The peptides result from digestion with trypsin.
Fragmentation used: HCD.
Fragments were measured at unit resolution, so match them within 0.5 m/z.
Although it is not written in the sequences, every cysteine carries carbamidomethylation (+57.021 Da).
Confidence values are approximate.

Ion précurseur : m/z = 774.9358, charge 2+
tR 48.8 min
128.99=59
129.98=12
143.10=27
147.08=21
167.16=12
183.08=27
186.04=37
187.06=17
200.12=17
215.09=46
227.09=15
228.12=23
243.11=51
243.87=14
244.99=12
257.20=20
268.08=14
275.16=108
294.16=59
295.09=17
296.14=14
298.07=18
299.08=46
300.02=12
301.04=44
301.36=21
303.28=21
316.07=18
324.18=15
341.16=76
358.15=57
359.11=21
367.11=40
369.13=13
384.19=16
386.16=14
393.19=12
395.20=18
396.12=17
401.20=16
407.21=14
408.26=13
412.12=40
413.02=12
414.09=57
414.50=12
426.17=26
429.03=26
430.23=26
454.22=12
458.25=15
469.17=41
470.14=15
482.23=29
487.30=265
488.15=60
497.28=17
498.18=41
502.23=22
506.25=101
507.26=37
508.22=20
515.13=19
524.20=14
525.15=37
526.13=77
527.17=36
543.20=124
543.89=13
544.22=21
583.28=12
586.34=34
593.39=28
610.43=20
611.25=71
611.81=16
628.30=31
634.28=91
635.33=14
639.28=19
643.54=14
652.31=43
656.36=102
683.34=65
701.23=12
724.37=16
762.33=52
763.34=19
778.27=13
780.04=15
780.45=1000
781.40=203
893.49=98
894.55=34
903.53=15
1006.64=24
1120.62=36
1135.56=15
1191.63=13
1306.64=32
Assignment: IEDANLIPPVPDKK 50%; LEDANLIPPVPDKK 50%
Precursor neutral mass: 1547.857 Da
Peak identities (first sequence): y1-H2O+ at 128.99 | y1+ at 147.08 | a2+ at 215.09 | b2+ at 243.11 | y2+ at 275.16 | b3-NH3+ at 341.16 | b3+ at 358.15 | b4-NH3+ at 412.12 | b4-NH3+ 13C at 413.02 | b4+ at 429.03 | y4-H2O+ at 469.17 | y4-H2O+ 13C at 470.14 | y4+ at 487.30 | y4+ 13C at 488.15 | b5-H2O+ at 525.15 | b5-NH3+ at 526.13 | b5-NH3+ 13C at 527.17 | b5+ at 543.20 | y5+ at 586.34 | a6+ at 628.30 | b6+ at 656.36 | y6+ at 683.34 | y7-H2O+ at 762.33 | y7-H2O+ 13C at 763.34 | y7+ at 780.45 | y7+ 13C at 781.40 | y8+ at 893.49 | y8+ 13C at 894.55 | y9+ at 1006.64 | y10+ at 1120.62 | y12+ at 1306.64